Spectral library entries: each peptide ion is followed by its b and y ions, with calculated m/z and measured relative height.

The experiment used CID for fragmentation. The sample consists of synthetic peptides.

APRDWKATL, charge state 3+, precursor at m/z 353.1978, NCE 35
peak 493.775 999 <y8++>
peak 463.746 549 <b8++>
peak 220.616 110 <b4++>
peak 445.248 110 <y7++>
peak 132.102 60 <y1>
peak 309.684 50 <y5++>
peak 432.282 50 <y4>
peak 313.656 40 <b5++>
peak 377.703 40 <b6++>
peak 440.225 40 <b4>
peak 618.361 40 <y5>
peak 413.222 20 <b7++>
peak 233.150 10 <y2>
peak 304.187 10 <y3>
peak 626.305 10 <b5>

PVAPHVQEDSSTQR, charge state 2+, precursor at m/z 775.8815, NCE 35
peak 642.302 999 <y11++>
peak 677.821 390 <y12++>
peak 593.776 310 <y10++>
peak 950.417 270 <y8>
peak 1283.597 240 <y11>
peak 578.289 200 <y5>
peak 1049.486 190 <y9>
peak 973.474 130 <b9>
peak 601.346 90 <b6>
peak 822.359 90 <y7>
peak 693.316 70 <y6>
peak 1186.545 50 <y10>
peak 502.277 40 <b5>
peak 729.404 40 <b7>
peak 268.166 30 <b3>
peak 727.355 30 <y13++>
peak 858.447 30 <b8>
peak 491.257 20 <y4>
peak 1354.635 20 <y12>
peak 1376.644 20 <b13>

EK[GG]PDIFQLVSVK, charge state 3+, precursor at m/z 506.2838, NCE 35
peak 673.424 999 <y6>
peak 432.282 889 <y4>
peak 545.366 829 <y5>
peak 543.285 649 <b8++>
peak 410.750 639 <y7++>
peak 333.213 599 <y3>
peak 584.267 490 <b4>
peak 592.819 480 <b9++>
peak 573.332 330 <y10++>
peak 422.714 310 <b6++>
peak 697.352 230 <b5>
peak 337.216 220 <y6++>
peak 636.335 160 <b10++>
peak 469.241 140 <b3>
peak 372.188 120 <b2>
peak 820.493 110 <y7>
peak 467.292 100 <y8++>
peak 246.181 90 <y2>
peak 685.869 80 <b11++>
peak 844.420 80 <b6>
peak 273.186 60 <y5++>
peak 694.401 50 <y11++>
peak 147.113 40 <y1>
peak 972.479 40 <b7>
peak 349.179 30 <b5++>
peak 524.805 20 <y9++>
peak 292.637 10 <b4++>

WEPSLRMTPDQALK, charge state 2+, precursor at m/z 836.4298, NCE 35
peak 678.869 999 <y12++>
peak 1213.567 280 <b10>
peak 1001.487 120 <b8>
peak 671.372 110 <y6>
peak 1356.730 110 <y12>
peak 459.293 100 <y4>
peak 1412.663 80 <b12>
peak 763.377 70 <b13++>
peak 1525.747 70 <b13>
peak 549.774 60 <b9++>
peak 772.420 50 <y7>
peak 706.835 40 <b12++>
peak 743.390 40 <y13++>
peak 1341.626 40 <b11>
peak 769.399 30 <b6>
peak 1098.540 30 <b9>
peak 260.197 20 <y2>
peak 316.129 20 <b2>
peak 331.234 20 <y3>
peak 900.440 20 <b7>
peak 903.460 20 <y8>
peak 1059.562 20 <y9>
peak 1259.678 10 <y11>

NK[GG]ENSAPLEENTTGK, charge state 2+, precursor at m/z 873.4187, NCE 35
peak 988.495 999 <y9>
peak 758.343 350 <b6>
peak 1059.532 210 <y10>
peak 1389.649 210 <y13>
peak 816.397 200 <y14++>
peak 1260.607 200 <y12>
peak 1146.564 160 <y11>
peak 855.396 150 <b7>
peak 649.315 120 <y6>
peak 357.188 100 <b2>
peak 778.358 100 <y7>
peak 486.231 90 <b3>
peak 687.306 70 <b5>
peak 520.273 60 <y5>
peak 1097.522 60 <b9>
peak 600.274 50 <b4>
peak 968.480 50 <b8>
peak 1226.565 40 <b10>
peak 1542.703 30 <b13>
peak 305.182 20 <y3>
peak 406.230 20 <y4>
peak 630.807 20 <y12++>
peak 891.442 20 <y8>
peak 1340.608 20 <b11>
peak 1441.655 20 <b12>
peak 1599.724 10 <b14>

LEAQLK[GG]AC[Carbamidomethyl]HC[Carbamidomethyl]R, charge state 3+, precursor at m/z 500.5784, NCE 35
peak 629.301 999 <y9++>
peak 693.822 180 <y10++>
peak 243.134 90 <b2>
peak 473.211 70 <y6++>
peak 529.753 50 <y7++>
peak 593.782 40 <y8++>
peak 314.171 10 <b3>
peak 352.142 10 <y5++>
peak 472.209 10 <y3>
peak 703.276 10 <y5>